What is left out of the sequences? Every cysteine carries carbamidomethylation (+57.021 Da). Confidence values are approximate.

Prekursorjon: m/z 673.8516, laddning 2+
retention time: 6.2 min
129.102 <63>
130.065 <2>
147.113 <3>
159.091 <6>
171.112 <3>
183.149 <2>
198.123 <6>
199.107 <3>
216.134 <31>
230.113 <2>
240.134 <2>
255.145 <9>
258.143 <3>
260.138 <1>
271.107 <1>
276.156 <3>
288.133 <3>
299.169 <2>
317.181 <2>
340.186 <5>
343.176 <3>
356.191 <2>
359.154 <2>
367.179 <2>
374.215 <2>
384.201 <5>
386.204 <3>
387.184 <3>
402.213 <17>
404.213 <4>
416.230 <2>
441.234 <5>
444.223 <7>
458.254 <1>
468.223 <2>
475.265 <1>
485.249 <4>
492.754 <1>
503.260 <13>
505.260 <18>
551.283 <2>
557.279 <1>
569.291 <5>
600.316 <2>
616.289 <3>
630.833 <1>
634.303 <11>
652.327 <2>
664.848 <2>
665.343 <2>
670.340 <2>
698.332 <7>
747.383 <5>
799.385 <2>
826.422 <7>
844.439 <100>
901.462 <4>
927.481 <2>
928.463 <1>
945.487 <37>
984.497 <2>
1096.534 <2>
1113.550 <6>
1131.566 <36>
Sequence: SKWTPLETQEK, probability 99%
Modified residues: none; Intensity explained: 89%; Bond coverage: 9 of 10; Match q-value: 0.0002; Observed mass: 1345.689 Da
Fragment annotation: y1-H2O (129.102); y1 (147.113); Imm-W (159.091); b2-H2O (198.123); b2-NH3 (199.107); b2 (216.134); internal-TQ (230.113); y2-H2O (258.143); internal-WT-CO (260.138); y2 (276.156); internal-WT (288.133); internal-PLE (340.186); internal-ETQ (359.154); a3 (374.215); b3-H2O (384.201); y3-H2O (386.204); y3-NH3 (387.184); b3 (402.213); y3 (404.213); internal-KWT (416.230); internal-TPLE (441.234); a4 (475.265); b4-H2O (485.249); b4 (503.260); y4 (505.260); y9-H2O++ (557.279); internal-PLETQ (569.291); b5 (600.316); y5-H2O (616.289); y5 (634.303); parent-H2O++ (664.848); parent-NH3++ (665.343); internal-PLETQE (698.332); y6 (747.383); y7-H2O (826.422); y7 (844.439); y8-H2O (927.481); y8-NH3 (928.463); y8 (945.487); y9-H2O (1113.550); y9 (1131.566)

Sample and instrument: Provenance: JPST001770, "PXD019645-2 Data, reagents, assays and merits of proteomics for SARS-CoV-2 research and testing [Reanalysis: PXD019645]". Protein digestion was performed with trypsin. Spectra were acquired on Orbitrap Fusion Lumos.